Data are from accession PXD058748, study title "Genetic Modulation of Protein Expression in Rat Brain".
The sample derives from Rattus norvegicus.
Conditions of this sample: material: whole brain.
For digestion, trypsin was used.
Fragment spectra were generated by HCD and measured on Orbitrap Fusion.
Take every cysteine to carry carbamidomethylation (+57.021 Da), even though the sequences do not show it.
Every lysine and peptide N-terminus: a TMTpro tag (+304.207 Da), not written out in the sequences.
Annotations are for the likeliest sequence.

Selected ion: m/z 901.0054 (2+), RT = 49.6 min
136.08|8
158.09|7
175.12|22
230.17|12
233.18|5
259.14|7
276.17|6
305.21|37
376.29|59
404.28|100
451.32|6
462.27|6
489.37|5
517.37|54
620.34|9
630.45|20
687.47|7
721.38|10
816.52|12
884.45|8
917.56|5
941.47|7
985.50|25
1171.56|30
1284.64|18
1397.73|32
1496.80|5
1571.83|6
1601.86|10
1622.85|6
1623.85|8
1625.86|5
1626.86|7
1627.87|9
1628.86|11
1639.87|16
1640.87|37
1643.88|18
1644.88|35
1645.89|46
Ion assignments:
  175.12 y1+ +R
  276.17 y2+ +T
  462.27 y4+ +SV
  620.34 y6+ +GT
  721.38 y7+ +T
  884.45 y8+ +Y
  985.50 y9+ +T
  1171.56 y11+ +GE
  1284.64 y12+ +L
  1397.73 y13+ +L
  404.28 b1+ +V
  517.37 b2+ +L
  630.45 b3+ +L
  687.47 b4+ +G
  816.52 b5+ +E
  917.56 b6+ +T
  158.09 y1-NH3+
  259.14 y2-NH3+
  376.29 a1+
  489.37 a2+
  136.08 Imm-Y
  305.21 tag ion
ID: VLLGETYTGTSVTR
Est. probability: 0.99
Other contenders: none
Mods: only the fixed ones; Monoisotopic mass: 1799.9954 Da; Precursor mass error: +0.5 ppm; Cleavages seen: 11 of 13; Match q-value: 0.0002; Observed mass: 1799.996 Da; Residues whose order the peaks leave open: G9-T10, S11-V12